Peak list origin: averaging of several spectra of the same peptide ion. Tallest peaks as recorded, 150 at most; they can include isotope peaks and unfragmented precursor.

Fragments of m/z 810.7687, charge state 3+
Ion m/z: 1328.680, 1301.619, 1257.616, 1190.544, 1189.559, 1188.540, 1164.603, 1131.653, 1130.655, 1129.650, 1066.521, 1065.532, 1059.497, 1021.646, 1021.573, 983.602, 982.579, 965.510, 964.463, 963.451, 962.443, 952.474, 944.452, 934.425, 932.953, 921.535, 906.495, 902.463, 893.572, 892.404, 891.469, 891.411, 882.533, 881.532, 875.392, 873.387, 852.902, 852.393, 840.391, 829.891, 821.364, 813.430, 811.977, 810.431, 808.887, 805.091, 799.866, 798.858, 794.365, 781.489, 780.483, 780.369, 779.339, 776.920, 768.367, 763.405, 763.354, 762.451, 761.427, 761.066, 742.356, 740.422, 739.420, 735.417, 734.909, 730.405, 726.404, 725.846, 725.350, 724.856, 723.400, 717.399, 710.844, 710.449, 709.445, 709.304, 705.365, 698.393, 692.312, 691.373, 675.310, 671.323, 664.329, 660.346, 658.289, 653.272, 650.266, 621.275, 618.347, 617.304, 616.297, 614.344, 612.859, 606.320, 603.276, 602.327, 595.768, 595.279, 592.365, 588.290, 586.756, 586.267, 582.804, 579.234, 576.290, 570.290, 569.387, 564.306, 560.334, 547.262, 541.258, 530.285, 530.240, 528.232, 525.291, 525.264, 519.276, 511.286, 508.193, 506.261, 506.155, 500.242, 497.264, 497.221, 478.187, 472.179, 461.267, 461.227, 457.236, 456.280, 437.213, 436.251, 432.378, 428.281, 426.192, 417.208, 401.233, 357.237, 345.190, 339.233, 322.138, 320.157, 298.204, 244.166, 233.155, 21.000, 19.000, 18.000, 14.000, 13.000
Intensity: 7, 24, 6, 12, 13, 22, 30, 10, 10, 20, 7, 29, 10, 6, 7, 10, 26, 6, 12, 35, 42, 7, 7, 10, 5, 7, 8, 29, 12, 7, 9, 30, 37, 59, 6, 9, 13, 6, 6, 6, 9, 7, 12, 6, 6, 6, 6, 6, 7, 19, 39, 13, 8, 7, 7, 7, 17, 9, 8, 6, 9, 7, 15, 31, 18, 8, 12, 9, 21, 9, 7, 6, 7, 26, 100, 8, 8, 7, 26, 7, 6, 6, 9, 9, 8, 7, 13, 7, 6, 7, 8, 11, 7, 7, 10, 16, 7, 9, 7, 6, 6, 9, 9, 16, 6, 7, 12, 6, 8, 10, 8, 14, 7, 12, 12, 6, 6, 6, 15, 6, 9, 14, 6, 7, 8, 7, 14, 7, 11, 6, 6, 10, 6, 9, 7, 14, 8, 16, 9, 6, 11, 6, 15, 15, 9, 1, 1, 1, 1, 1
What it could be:
1. ITGYADAAQAPELFTTAPALAIPK (very strong, 99%)
Modifications: none
Theoretical neutral mass: 2429.2842 Da
Matched intensity: 47%
Backbone bonds with an ion: 16 of 23
Order taken from the database: I1-A5, P18-L20, P23-K24
Annotation: y7+ at 709.445 | y9+ at 881.532 | b10+ at 962.443 | y8+ at 780.483 | y9+ M+1 at 882.533 | b10+ M+1 at 963.451 | y14++ M+1 at 735.417 | b9+ at 891.411 | y10+ at 982.579 | b7+ at 692.312 | y7+ M+1 at 710.449 | b13+ at 1301.619 | b12+ at 1188.540 | y11+ at 1129.650 | y8+ M+1 at 781.489 | y14++ at 734.909 | b8+ at 763.354 | y3+ at 357.237 | y2+ at 244.166 | LAI internal at 298.204 | b4-H2O+ at 417.208 | b12+ M+1 at 1189.559 | y14-NH3++ at 726.404 | b10+ M+2 at 964.463 | b12+ M+2 at 1190.544 | TGY internal at 322.138 | b6-H2O+ at 603.276 | y11+ M+1 at 1130.655 | y11+ M+2 at 1131.653 | b11+ at 1059.497 | a7+ at 664.329 | b9-H2O+ at 873.387 | y4+ at 428.281 | y15-H2O++ at 761.427 | y12-H2O++ at 612.859 | QAPE internal at 426.192 | b6+ at 621.275 | b10-H2O+ at 944.452 | b9+ M+1 at 892.404 | precursor-NH3+++ at 805.091 | PELFT internal at 588.290 | b5+ at 506.261 | y3-H2O+ at 339.233

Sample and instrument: Organism(s): Zea mays. The data were collected using CID fragmentation.